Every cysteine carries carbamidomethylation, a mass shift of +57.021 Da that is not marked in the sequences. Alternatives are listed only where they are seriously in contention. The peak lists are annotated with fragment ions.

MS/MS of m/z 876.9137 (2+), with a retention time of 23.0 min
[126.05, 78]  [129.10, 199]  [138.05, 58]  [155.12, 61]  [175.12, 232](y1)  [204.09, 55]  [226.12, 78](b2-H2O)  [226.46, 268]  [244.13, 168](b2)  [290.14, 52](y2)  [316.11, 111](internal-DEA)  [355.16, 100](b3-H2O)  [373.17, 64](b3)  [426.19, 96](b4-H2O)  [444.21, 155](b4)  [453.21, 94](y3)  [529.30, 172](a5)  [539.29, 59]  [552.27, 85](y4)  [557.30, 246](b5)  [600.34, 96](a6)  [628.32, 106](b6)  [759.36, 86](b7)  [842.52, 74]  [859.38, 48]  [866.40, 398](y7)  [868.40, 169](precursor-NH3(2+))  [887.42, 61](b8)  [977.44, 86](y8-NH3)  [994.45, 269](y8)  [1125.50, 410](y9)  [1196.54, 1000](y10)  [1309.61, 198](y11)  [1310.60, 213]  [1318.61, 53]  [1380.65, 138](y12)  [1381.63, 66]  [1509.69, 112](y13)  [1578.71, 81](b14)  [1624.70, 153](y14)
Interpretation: KDEAIAMQGQEVYDR (firm, 99%)
Molecular formula: C73H117N21O27S
Monoisotopic mass: 1751.8148 Da
Mass error: -1.1 ppm
Backbone bonds with an ion: 12 of 14
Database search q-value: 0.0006
Neutral mass: 1751.813 Da
Order not fixed by the main ion series: G9-E11

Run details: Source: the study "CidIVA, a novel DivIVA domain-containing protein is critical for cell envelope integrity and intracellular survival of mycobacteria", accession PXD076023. Sample conditions: organism: Mycobacterium smegmatis; material: cell lysate immunoprecipitate; treatment: anti-FLAG pull-down; time: 12 h growth. Proteins were proteolysed with trypsin. The instrument was orbitrap, and the fragmentation method was HCD.